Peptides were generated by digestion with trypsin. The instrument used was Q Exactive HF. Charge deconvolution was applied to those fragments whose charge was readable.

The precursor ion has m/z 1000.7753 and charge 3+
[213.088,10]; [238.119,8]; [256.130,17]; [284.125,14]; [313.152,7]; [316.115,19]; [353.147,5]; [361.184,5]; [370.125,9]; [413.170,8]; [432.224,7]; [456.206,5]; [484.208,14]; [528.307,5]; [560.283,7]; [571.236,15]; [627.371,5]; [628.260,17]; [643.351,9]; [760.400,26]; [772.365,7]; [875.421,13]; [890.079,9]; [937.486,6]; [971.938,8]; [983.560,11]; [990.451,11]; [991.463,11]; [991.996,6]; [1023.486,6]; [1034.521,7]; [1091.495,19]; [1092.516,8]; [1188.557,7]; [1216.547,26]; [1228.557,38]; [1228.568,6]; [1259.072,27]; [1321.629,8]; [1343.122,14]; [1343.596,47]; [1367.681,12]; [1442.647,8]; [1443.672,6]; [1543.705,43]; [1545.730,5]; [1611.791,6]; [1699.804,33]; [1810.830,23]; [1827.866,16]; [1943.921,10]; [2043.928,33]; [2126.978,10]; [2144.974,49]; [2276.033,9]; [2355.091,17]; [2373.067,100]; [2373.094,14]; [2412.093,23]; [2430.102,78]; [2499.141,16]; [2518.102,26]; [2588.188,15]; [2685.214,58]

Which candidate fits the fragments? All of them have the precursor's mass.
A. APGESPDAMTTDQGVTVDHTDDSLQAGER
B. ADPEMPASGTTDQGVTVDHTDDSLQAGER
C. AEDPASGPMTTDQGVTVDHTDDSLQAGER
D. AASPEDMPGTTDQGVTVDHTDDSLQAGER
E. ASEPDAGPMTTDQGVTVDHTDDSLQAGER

Selected: C, AEDPASGPMTTDQGVTVDHTDDSLQAGER. The number of matched b and y ions is 18 for A, 20 for B, 29 for C, 20 for D and 22 for E.

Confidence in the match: very strong
Peak annotations:
- y22+, 2373.067
- y23+, 2430.102
- y26+, 2685.214
- y20+, 2144.974
- y12+, 1343.596
- y14+, 1543.705
- y11+, 1228.557
- y16+, 1699.804
- y19+, 2043.928
- y24++, 1259.072
- y7+, 760.400
- y23-H2O+, 2412.093
- y17-NH3+, 1810.830
- b3+, 316.115
- y10+, 1091.495
- b7+, 628.260
- int. PAS, 256.130
- y22-H2O+, 2355.091
- y24-H2O+, 2499.141
- y17+, 1827.866
- b6+, 571.236
- y25+, 2588.188
- int. DPA, 284.125
- y26++, 1343.122
- b5+, 484.208
- y8+, 875.421
- y9+ M+1, 991.463
- y9+, 990.451
- int. DP, 213.088
- y20-H2O+, 2126.978
- y21+, 2276.033
- y13+, 1442.647
- y18++, 971.938
- int. PAS-H2O, 238.119
- b4+, 413.170
- y4+, 432.224
- y14++, 772.365
- y5+, 560.283
- int. PASG, 313.152
- y3+, 361.184